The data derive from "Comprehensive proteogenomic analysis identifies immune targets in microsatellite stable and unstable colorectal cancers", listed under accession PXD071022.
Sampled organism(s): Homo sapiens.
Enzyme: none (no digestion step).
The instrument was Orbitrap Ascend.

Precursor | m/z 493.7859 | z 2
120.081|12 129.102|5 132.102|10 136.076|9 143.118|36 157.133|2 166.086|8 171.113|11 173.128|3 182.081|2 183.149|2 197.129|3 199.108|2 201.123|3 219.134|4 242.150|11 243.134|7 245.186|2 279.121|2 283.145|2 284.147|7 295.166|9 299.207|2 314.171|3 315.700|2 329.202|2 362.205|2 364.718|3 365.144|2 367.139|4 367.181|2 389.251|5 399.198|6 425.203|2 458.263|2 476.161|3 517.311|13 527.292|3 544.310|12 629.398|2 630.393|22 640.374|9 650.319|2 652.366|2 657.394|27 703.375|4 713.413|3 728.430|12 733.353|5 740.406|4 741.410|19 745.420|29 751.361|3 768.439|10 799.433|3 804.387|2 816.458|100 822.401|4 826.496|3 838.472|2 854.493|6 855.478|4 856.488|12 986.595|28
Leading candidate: GLARELQSL (prob. 99%)
Elemental formula: C42H75N13O14 | Share of listed intensity explained: 44% | From protein: Multimerin-2 (MMRN2, Q9H8L6) | Position in protein: 696-704 | Species: Homo sapiens | Measured neutral mass: 985.557 Da
Assigned peaks:
132.10 y1
219.13 y2
745.42 y6
816.46 y7
171.11 b2
242.15 b3
527.29 b5
640.37 b6
768.44 b7
201.12 y2-H2O
799.43 y7-NH3
143.12 a2
243.13 int. EL